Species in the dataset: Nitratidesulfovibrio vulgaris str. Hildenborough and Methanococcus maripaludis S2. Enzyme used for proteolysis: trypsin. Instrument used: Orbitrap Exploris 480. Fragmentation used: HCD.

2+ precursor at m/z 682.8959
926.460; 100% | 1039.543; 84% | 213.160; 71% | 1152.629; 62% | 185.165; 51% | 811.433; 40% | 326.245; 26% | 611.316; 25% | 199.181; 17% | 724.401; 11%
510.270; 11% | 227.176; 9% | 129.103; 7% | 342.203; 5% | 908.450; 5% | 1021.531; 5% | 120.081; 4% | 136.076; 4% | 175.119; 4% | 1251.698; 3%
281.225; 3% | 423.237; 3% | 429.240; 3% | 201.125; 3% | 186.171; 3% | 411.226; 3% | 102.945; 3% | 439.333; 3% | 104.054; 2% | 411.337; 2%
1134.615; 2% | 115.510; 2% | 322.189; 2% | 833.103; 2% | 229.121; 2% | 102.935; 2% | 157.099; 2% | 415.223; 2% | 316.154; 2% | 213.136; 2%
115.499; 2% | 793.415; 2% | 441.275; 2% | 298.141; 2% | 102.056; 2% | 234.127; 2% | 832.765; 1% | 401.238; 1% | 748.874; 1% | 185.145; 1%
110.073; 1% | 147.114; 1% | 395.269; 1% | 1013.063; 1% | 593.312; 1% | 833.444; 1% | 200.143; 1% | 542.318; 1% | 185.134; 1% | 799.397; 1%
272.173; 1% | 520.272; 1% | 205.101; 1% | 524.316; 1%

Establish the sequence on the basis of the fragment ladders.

From precursor m/z 682.8959 and charge 2+, the neutral mass comes to 1363.777 Da.

y series | from C-terminus | start H2O + H+ (19.018):
y1 175.119: +156.101 = R
y2 322.189: +147.070 = F
y3 423.237: +101.048 = T
y4 510.270: +87.033 = S
y5 611.316: +101.046 = T
y6 724.401: +113.085 = L/I
y7 811.433: +87.032 = S
y8 926.460: +115.027 = D
y9 1039.543: +113.083 = L/I
y10 1152.629: +113.086 = L/I
y11 1251.698: +99.069 = V
Spacing between the final y ion and MH+: 113.09 = L/I

b ladder, starting at 1.007 for a proton, read from the N-terminus:
b2 213.160: +212.153 = perhaps L/I + V (order unknown)
b3 326.245: +113.085 = L/I
b4 439.333: +113.088 = L/I

Peptide match LVIIDSLTSTFR; calc. mass 1363.771 Da. Caveat: nothing in these steps tells L from I.

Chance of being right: 99%
Fragment annotation: 120.081 [immonium F]; 175.119 [y_1]; 185.165 [a_2]; 186.171 [a_2 13C]; 199.181 [internal II-CO]; 201.125 [internal SL]; 213.160 [b_2]; 227.176 [internal II]; 322.189 [y_2]; 326.245 [b_3]; 342.203 [internal IID]; 411.337 [a_4]; 423.237 [y_3]; 439.333 [b_4]; 441.275 [internal VIID]; 510.270 [y_4]; 520.272 [y_9++]; 611.316 [y_5]; 724.401 [y_6]; 793.415 [y_7-H2O]; 811.433 [y_7]; 908.450 [y_8-H2O]; 926.460 [y_8]; 1021.531 [y_9-H2O]; 1039.543 [y_9]; 1134.615 [y_10-H2O]; 1152.629 [y_10]; 1251.698 [y_11]